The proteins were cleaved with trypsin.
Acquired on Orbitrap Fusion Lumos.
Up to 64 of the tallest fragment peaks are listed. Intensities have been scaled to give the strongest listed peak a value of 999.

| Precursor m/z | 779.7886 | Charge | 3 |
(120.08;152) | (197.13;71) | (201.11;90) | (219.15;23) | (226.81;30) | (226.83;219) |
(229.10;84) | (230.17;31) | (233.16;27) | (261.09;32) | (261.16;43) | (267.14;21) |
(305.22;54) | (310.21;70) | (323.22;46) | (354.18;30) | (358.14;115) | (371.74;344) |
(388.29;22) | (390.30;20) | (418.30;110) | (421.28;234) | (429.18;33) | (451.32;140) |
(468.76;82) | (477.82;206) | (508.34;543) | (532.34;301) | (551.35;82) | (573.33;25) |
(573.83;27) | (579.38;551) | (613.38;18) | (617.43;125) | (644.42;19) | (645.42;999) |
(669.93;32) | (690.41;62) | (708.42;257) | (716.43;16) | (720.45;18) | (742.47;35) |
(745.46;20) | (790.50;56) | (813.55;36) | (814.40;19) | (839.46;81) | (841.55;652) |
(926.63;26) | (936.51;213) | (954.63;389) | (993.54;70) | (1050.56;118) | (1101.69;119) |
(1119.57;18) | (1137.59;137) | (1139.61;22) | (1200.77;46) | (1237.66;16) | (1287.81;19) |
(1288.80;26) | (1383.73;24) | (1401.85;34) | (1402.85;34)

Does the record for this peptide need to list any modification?
Yes, report a TMTpro tag on the N-terminus and a TMTpro tag on K17.

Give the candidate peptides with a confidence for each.
1. [TMTpro]-LNIPVIFVSGGPMEAGK[TMTpro]: secure, 99%

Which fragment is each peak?
120.08 [imm F], 197.13 [PV internal], 201.11 [PM-CO internal], 229.10 [PM internal], 233.16 [IF-CO internal], 261.09 [ME internal], 261.16 [IF internal], 305.22 [cleaved tag], 310.21 [IPV internal], 358.14 [PME internal], 390.30 [a1+], 418.30 [b1+], 429.18 [PMEA internal], 451.32 [y1+], 468.76 [y6++], 508.34 [y2+], 532.34 [b2+], 579.38 [y3+], 617.43 [a3+], 645.42 [b3+], 690.41 [y4-H2O+], 708.42 [y4+], 742.47 [b4+], 813.55 [a5+], 839.46 [y5+], 841.55 [b5+], 926.63 [a6+], 936.51 [y6+], 954.63 [b6+], 993.54 [y7+], 1050.56 [y8+], 1101.69 [b7+], 1119.57 [y9-H2O+], 1137.59 [y9+], 1200.77 [b8+], 1287.81 [b9+], 1383.73 [y11+], 1401.85 [b11+], 1402.85 [b11+ isotope]